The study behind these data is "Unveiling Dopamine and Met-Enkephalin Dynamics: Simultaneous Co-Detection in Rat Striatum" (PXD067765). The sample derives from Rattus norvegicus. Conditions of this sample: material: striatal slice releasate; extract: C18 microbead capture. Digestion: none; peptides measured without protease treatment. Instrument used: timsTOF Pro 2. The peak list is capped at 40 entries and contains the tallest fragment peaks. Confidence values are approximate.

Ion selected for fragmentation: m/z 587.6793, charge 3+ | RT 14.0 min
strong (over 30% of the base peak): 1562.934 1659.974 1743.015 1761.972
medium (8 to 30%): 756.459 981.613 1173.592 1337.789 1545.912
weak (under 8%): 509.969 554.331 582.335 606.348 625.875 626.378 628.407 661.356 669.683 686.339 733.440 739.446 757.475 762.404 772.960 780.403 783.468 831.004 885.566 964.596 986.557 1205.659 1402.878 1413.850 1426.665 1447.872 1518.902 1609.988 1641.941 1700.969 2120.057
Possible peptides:
1) TPPKSPATPKQLRLIN [99%]
Calculated mass: 1760.0309 Da | Bond coverage: 8 of 15 | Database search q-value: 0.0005 | From protein: Microtubule-associated protein 2 (Map2, P15146) | Residues: 1652-1667 | Taxon: Rattus norvegicus | Order not fixed by the main ion series: P6-T8, P9-K10, L12-N16
Explained peaks:
- y5, 628.407
- y6, 756.459
- y8, 981.613
- y11^2+, 625.875
- y12, 1337.789
- y13^2+, 733.440
- y14, 1562.934
- y15, 1659.974
- y6-NH3, 739.446
- y8-NH3, 964.596
- y13-H2O, 1447.872
- y14-NH3, 1545.912
- y14-H2O^2+, 772.960
- y15-H2O, 1641.941
- b7-H2O, 661.356
- b8-H2O, 762.404
- y6 isotope, 757.475